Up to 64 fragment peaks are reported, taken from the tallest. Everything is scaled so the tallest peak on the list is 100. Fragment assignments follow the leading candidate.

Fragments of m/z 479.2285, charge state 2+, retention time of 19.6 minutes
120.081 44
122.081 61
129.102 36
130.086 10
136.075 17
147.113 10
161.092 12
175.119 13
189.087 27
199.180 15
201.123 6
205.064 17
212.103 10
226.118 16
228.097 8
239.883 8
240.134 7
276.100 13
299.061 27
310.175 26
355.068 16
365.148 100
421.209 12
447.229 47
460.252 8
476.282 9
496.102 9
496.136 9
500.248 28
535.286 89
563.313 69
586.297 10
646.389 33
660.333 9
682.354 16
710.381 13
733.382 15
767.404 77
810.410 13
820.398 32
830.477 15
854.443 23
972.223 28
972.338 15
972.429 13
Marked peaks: y4 (535.286), p-CH4SO²⁺ (447.229), immonium F (120.081), y1-H2O (129.102), y2 (310.175), immonium Y (136.075), b2 (205.064), y5 (682.354), y7 (810.410), b3 (276.100), y3-NH3 (421.209), y1-NH3 (130.086), b3-CH4SO (212.103), y1 (147.113)
Assignment: M[Oxidation]GAFPQYK, 0.99
Chemical formula: C44H64N10O12S; Monoisotopic mass: 956.4426 Da; Error: -0.1 ppm; Explained intensity: 33%; Bonds covered: 6 of 7; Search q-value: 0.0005; Protein's organism: Spironucleus salmonicida; Precursor neutral mass: 956.442 Da; Stretches of unproven order: P5-Q6
Likely interfering peptide: TSGFSSITR (2+, m/z 478.25): y1 (175.119), b2 (189.087), y4 (476.282), y5 (563.313), y6 (710.381), y7 (767.404)

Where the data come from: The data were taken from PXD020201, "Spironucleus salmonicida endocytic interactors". The sample comes from Spironucleus salmonicida. Sample details: extract: native anti-HA co-immunoprecipitation eluate. The enzyme used for digestion was trypsin. These spectra were measured on Orbitrap Fusion Lumos.